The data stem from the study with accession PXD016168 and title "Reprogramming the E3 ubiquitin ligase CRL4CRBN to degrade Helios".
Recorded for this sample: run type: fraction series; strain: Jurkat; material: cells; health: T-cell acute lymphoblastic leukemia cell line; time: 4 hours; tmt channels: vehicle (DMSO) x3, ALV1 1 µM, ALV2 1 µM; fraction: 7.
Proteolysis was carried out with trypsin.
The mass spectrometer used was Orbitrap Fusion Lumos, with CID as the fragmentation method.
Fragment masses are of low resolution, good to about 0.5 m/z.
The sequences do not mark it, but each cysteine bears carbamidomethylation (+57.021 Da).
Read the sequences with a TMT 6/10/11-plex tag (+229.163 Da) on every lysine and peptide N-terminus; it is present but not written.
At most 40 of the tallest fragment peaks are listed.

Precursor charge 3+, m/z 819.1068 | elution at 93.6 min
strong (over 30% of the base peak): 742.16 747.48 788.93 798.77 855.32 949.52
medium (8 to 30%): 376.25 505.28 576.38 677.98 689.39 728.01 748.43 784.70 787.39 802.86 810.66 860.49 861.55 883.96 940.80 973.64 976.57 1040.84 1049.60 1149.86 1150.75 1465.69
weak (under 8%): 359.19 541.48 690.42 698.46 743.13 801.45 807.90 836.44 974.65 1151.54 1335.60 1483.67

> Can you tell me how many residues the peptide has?
Peptide length = 17 residues.

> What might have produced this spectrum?
EPRPNEECLQILGNAEK
Match confidence: 0.99

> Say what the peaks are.
- 376.25: y1
- 505.28: y2
- 541.48: b7^2
- 576.38: y3
- 677.98: b9^2
- 742.16: b10^2
- 747.48: y5
- 748.43: y5+i
- 798.77: b11^2
- 807.90: y12-H2O^2
- 855.32: b12^2
- 860.49: y6
- 940.80: b14^2
- 973.64: y7
- 974.65: y7+i
- 1040.84: b16^2
- 1465.69: b10-NH3